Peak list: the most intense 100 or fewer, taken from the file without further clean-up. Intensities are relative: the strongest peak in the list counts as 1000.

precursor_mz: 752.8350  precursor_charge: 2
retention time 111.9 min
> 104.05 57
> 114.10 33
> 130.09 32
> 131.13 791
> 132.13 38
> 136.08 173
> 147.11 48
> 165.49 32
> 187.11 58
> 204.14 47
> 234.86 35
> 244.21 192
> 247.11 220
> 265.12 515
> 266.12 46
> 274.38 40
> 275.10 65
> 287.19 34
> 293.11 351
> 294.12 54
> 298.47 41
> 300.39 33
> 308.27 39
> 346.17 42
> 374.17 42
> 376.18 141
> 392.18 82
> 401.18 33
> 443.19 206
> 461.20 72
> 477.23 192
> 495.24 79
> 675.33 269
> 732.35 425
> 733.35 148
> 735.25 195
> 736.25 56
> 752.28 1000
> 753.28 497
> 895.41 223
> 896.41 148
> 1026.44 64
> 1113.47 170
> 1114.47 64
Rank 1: EYVSMYGPTTGD[Carbamidomethyl]K (prob. 55%); alternatively EYVSMYGPTTGDK[Carbamidomethyl] (prob. 15%)
Labelled peaks for the first candidate: [(104.05, "Imm-M"), (130.09, "y1-NH3"), (136.08, "Imm-Y"), (147.11, "y1"), (187.11, "int(VS)"), (265.12, "a2"), (266.12, "a2 M+1"), (275.10, "b2-H2O"), (293.11, "b2"), (294.12, "b2 M+1"), (374.17, "b3-H2O"), (376.18, "y3"), (392.18, "b3"), (461.20, "b4-H2O"), (477.23, "y4"), (675.33, "y6"), (732.35, "y7"), (733.35, "y7 M+1"), (895.41, "y8"), (896.41, "y8 M+1")]

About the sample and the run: Sample conditions: organism: Helicobacter pylori. Protease used: trypsin.